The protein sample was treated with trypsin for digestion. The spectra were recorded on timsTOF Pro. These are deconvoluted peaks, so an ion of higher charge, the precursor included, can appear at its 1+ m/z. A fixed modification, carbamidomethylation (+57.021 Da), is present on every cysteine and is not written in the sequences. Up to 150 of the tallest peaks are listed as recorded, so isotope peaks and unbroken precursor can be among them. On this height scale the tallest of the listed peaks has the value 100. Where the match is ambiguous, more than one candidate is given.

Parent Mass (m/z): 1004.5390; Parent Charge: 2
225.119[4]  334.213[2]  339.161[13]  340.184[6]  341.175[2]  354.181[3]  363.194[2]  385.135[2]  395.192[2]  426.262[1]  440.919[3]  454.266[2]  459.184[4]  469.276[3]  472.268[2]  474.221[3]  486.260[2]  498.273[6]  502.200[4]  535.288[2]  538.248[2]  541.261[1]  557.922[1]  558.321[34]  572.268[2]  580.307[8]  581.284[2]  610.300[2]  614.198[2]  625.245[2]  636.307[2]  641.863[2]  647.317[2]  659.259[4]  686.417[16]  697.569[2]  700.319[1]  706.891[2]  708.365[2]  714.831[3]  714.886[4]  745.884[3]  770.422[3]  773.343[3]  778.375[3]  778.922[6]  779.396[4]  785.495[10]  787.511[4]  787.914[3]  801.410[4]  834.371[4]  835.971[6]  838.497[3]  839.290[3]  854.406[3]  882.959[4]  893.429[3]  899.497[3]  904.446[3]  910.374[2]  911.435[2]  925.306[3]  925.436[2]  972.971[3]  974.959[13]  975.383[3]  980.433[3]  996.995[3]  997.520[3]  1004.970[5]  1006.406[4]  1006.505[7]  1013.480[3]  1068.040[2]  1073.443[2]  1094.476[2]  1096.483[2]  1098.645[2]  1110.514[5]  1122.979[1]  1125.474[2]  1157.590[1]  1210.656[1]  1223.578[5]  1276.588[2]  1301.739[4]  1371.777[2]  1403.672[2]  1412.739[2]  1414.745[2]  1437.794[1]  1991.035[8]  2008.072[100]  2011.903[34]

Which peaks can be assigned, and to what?
558.32 y_6+, 686.42 y_7+, 785.50 y_8+, 1098.65 y_11+, 714.89 y_14++, 778.92 y_15++, 899.50 y_17++, 339.16 b_3+, 580.31 b_5+, 708.37 b_6+, 1110.51 b_10+, 1223.58 b_11+, 641.86 y_13-H2O++, 778.38 b_7-NH3+, 2008.07 precursor+, 459.18 int(QQSD), 469.28 int(VQLQ)

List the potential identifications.
[Gln->pyro-Glu]-QVQLQQSDAELVKPGASVK (0.99)

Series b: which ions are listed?
b3, b5, b6, b10 and b11.

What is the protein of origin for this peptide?
CC49 Fab (A0N1R6), residues 20 to 38 (shared; other genes: 2).

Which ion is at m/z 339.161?
The ion b_3+ gives the peak at m/z 339.161; it corresponds to the first 3 residues (QVQ), charge 1+.